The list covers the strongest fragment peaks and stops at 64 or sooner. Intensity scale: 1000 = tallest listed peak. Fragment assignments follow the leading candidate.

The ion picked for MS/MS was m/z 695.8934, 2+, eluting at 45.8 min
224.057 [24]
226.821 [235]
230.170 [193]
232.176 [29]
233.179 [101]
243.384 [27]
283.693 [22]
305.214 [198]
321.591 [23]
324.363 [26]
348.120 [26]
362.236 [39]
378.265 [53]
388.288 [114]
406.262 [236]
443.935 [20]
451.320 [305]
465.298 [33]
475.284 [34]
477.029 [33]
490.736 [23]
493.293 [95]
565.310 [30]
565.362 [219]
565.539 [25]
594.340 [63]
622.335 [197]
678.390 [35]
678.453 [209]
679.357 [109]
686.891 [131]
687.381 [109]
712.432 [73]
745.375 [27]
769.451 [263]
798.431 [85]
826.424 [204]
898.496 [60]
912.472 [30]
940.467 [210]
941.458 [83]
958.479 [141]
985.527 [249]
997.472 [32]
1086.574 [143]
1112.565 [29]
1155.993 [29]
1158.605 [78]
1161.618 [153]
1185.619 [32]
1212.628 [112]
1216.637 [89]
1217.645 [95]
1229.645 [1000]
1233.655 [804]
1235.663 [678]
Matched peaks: y1 +K[TMTpro] = 451.320, y2 +N = 565.362, y3 +F = 712.432, y4 +G = 769.451, y5 +E = 898.496, y6 +S = 985.527, b1 +[TMTpro]-T = 406.262, b2 +S = 493.293, b3 +E = 622.335, b4 +G = 679.357, b5 +F = 826.424, b6 +N = 940.467, b2-H2O = 475.284, a1 = 378.265, a2 = 465.298, a3 = 594.340, a5 = 798.431, a6 = 912.472, parent-H2O++ = 686.891, parent-NH3++ = 687.381, tag ion = 305.214
Call: [TMTpro]-TSEGFNK[TMTpro]
Estimated confidence: almost certain
Alternative assignments: none in contention
Formula: C49[13C]14H101N11[15N]4O19
Precursor mass error: -1.9 ppm
Share of listed intensity explained: 38%
Bonds covered: 6 of 6
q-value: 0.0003
Protein's organism: Bdellovibrio bacteriovorus
Observed mass: 1389.772 Da
Stretches of unproven order: none

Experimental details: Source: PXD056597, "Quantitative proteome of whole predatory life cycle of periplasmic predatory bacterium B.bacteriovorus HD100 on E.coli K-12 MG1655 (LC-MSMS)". The sample analysed here came from Bdellovibrio bacteriovorus HD100. The sample: strain: HD100 and K-12 MG1655; material: cell pellet; genotype: wild type; medium: Ca/HEPES buffer. Enzymatic digestion was performed using trypsin. The mass spectrometer used for acquisition was Orbitrap Fusion Lumos.